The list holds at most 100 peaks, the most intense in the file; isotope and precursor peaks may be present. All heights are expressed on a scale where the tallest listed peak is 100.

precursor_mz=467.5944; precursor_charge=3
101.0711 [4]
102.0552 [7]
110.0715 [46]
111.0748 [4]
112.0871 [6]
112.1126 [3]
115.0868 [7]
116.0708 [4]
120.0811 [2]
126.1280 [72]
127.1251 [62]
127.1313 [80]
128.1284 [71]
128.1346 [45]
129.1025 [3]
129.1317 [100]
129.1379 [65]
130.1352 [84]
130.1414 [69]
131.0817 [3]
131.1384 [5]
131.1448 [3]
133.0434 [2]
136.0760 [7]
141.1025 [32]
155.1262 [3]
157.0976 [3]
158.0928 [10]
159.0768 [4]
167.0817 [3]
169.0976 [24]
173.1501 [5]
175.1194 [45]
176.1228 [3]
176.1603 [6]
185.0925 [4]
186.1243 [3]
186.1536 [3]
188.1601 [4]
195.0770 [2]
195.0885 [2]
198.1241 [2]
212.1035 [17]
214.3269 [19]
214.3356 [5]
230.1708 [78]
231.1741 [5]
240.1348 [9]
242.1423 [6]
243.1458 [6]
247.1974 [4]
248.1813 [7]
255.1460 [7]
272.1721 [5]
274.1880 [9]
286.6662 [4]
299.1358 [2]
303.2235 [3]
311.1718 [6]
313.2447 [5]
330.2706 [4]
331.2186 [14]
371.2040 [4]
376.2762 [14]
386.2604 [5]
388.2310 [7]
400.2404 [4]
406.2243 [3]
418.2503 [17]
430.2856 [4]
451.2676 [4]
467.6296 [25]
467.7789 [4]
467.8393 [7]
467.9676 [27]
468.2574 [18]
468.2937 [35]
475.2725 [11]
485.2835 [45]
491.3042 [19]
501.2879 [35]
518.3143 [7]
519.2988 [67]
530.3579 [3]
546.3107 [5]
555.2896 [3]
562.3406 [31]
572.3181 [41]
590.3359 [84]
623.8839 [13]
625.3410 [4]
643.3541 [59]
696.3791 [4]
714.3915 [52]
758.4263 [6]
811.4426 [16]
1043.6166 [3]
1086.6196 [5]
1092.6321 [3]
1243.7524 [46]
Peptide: [TMT6plex]-TSTAPAASPNVR
Est. probability: 99%
Chemical formula: C56[13C]4H102N17[15N]O20; Matched intensity: 77%; Bond coverage: 11 of 11; Protein match: Pyruvate carboxylase, mitochondrial (PC, P11498); Neutral mass: 1399.761 Da; Order taken from the database: none
Matched peaks: 112.0871 (imm(R-NH3)); 126.1280 (reporter); 127.1251 (reporter); 127.1313 (reporter); 128.1284 (reporter); 128.1346 (reporter); 129.1317 (reporter); 129.1379 (reporter); 130.1352 (reporter); 130.1414 (reporter); 131.0817 (internal AS-CO); 131.1384 (reporter); 131.1448 (reporter); 141.1025 (internal AP-CO); 157.0976 (internal SP-CO); 158.0928 (y1-NH3+); 159.0768 (internal AS); 167.0817 (internal SP-H2O); 169.0976 (internal AP); 175.1194 (y1+); 176.1228 (y1+ isotope); 185.0925 (internal SP); 212.1035 (internal PN); 230.1708 (intact tag); 231.1741 (intact tag isotope); 240.1348 (internal APA); 274.1880 (y2+); 299.1358 (internal SPN); 303.2235 (a1+); 311.1718 (internal PNV); 331.2186 (b1+); 371.2040 (y3-NH3+); 388.2310 (y3+); 400.2404 (b2-H2O+); 406.2243 (y8++); 418.2503 (b2+); 485.2835 (y4+); 491.3042 (a3+); 501.2879 (b3-H2O+); 519.2988 (b3+); 555.2896 (y5-NH3+); 562.3406 (a4+); 572.3181 (y5+); 590.3359 (b4+); 625.3410 (y6-H2O+); 643.3541 (y6+); 696.3791 (y7-H2O+); 714.3915 (y7+); 758.4263 (b6+); 811.4426 (y8+)

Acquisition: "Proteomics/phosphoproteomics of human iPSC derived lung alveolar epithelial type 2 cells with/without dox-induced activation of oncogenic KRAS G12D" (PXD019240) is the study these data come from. The sample comes from Homo sapiens. Conditions of this sample: strain: iPSC line with NKX2-1 GFP and SFTPC tdTomato reporters; material: iPSC-derived alveolar epithelial type 2 cells; genotype: doxycycline-inducible KRAS G12D in AAVS1; extract: whole proteome; tmt mix: doxycycline vs vehicle. Proteins were digested with trypsin. For these measurements the instrument was Q Exactive HF-X. Where isotope peaks gave a fragment's charge, it was converted to its singly charged m/z.